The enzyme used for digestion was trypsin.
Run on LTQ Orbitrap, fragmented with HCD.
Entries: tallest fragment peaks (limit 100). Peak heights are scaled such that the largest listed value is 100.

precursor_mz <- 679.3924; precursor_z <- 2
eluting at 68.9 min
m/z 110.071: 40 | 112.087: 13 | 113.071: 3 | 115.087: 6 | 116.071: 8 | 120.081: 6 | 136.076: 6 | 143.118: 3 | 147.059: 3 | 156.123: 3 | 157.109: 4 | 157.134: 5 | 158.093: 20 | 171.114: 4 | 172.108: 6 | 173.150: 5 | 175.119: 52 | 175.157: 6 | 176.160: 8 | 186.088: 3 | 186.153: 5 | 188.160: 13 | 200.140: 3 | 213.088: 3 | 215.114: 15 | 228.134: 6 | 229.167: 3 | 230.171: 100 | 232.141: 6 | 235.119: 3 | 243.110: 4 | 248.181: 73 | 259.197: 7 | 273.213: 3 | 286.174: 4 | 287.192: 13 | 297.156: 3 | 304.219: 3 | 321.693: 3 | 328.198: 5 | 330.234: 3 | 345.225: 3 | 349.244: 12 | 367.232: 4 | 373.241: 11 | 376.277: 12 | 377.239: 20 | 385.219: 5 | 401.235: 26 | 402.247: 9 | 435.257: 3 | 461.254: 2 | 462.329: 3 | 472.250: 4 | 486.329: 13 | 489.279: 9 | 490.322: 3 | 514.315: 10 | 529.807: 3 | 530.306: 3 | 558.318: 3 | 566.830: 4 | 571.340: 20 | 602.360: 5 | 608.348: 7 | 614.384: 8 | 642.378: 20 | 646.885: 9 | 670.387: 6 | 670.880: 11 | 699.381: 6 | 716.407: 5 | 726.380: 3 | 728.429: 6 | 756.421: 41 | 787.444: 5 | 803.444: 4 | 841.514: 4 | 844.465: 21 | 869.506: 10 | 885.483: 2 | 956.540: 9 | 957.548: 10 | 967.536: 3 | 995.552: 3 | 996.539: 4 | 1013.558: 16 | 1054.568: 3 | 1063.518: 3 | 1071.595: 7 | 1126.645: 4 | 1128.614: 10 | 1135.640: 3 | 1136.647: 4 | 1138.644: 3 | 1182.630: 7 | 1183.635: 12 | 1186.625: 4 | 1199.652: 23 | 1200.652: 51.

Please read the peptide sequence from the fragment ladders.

The precursor m/z of 679.3924 at charge 2+ translates to a neutral mass of 1356.770 Da.

y series from the C-terminal end, starting value H2O + H+ (19.018):
y1 175.119: +156.101 = R
y2 232.141: +57.022 = G
y3 345.225: +113.084 = L/I
y4 402.247: +57.022 = G
y5 489.279: +87.032 = S
y6 602.360: +113.081 = L/I
y7 716.407: +114.047 = N
y8 787.444: +71.037 = A
y9 844.465: +57.021 = G
y10 957.548: +113.083 = L/I
y11 1071.595: +114.047 = N
Last y ion to MH+: 286.18 = G with the terminal +229.16

b series, N-terminal residue first, counted from a proton (1.007):
b1 287.192: +286.185 = G with the terminal +229.16
b2 401.235: +114.043 = N
b3 514.315: +113.080 = L/I
b4 571.340: +57.025 = G
b5 642.378: +71.038 = A
b6 756.421: +114.043 = N
b7 869.506: +113.085 = L/I
b8 956.540: +87.034 = S
b9 1013.558: +57.018 = G
b10 1126.645: +113.087 = L/I
Spacing between the final b ion and MH+ minus water: 213.12 = a mass that would fit G + R, or N + V

So the match is [+229.1629]-GNLGANLSGLGR, and its mass works out to 1356.768 Da. Note that the steps do not separate L from I.

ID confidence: almost certain, 99%
Fragment assignments: R-NH3 immonium (112.087), internal LG-CO (143.118), y(1)-H2O (157.109), y(1)-NH3 (158.093), internal LG (171.114), y(1) (175.119), internal AN (186.088), internal NL-CO (200.140), y(2)-NH3 (215.114), internal NL (228.134), cleaved tag (230.171), y(2) (232.141), internal GAN (243.110), a(1) (259.197), b(1) (287.192), y(3)-NH3 (328.198), y(3) (345.225), a(2) (373.241), y(4)-NH3 (385.219), b(2) (401.235), y(4) (402.247), y(5)-NH3 (472.250), a(3) (486.329), y(5) (489.279), b(3) (514.315), b(4) (571.340), y(6) (602.360), a(5) (614.384), b(5) (642.378), p-H2O++ (670.387), p-NH3++ (670.880), y(7)-NH3 (699.381), y(7) (716.407), a(6) (728.429), b(6) (756.421), y(8) (787.444), a(7) (841.514), y(9) (844.465), b(7) (869.506), b(8) (956.540), y(10) (957.548), b(9)-H2O (995.552), b(9)-NH3 (996.539), b(9) (1013.558), y(11)-NH3 (1054.568), y(11) (1071.595), b(10) (1126.645)